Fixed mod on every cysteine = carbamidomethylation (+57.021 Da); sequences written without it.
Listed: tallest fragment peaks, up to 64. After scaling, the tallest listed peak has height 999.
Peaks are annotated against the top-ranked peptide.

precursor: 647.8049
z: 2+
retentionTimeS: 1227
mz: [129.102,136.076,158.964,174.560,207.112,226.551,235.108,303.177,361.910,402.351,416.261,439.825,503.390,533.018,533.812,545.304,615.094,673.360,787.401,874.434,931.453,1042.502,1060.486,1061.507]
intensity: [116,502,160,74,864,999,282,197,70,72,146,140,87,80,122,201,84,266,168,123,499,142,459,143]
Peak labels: 303.177 y3 | 416.261 y4 | 545.304 y5 | 673.360 y7 | 787.401 y8 | 874.434 y9 | 931.453 y10 | 1060.486 y11 | 235.108 b2 | 1042.502 y11-H2O | 207.112 a2 | 136.076 imm Y
Possible sequences:
1) AYEGSNGAEIAGR	99%
Formula: C53H83N17O21; Calculated monoisotopic mass: 1293.5949 Da; Matched intensity: 64%; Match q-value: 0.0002; From protein: RRM domain-containing protein (FOMPIDRAFT_1050281, S8E3L7); Location: 465-477; Precursor neutral mass: 1293.595 Da; Order taken from the database: A1-Y2, G7-A8, A11-R13

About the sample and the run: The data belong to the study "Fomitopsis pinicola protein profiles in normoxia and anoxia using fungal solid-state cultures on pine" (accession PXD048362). The biological source of the sample is Fomitopsis pinicola. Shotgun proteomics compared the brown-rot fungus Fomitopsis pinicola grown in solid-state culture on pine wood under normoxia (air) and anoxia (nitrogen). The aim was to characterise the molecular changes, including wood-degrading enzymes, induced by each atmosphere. Digest: trypsin. MS used: Orbitrap Exploris 480.